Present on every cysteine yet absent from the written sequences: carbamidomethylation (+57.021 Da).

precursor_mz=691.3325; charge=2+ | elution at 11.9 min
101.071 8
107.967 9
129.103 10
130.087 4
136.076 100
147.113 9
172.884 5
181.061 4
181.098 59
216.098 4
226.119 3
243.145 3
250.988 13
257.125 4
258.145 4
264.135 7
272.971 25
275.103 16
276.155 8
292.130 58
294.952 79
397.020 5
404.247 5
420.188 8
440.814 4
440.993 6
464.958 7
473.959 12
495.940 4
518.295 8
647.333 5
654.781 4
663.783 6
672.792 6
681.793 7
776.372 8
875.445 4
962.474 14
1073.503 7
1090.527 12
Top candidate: YQQSVEENKEK (0.99)
Elemental formula: C58H92N16O23
Backbone bonds with an ion: 9 of 10
Residues the ladder does not order: Y1-Q2
Peak assignments:
mz,ion
101.071,immonium Q
129.103,y1-H2O
130.087,y1-NH3
136.076,immonium Y
147.113,y1
216.098,internal QS
243.145,internal NK
257.125,internal QQ
258.145,y2-H2O
264.135,a2
275.103,b2-NH3
276.155,y2
292.130,b2
404.247,y3
420.188,b3
518.295,y4
647.333,y5
776.372,y6
875.445,y7
962.474,y8
1073.503,y9-NH3
1090.527,y9

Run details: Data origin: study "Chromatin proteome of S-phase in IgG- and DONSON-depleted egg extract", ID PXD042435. The sample was sourced from Xenopus laevis. Experimental condition: material: egg extract replicating chromatin; fraction: band 04. The protein sample was treated with trypsin for digestion. What were the spectra measured on? Orbitrap Fusion Lumos.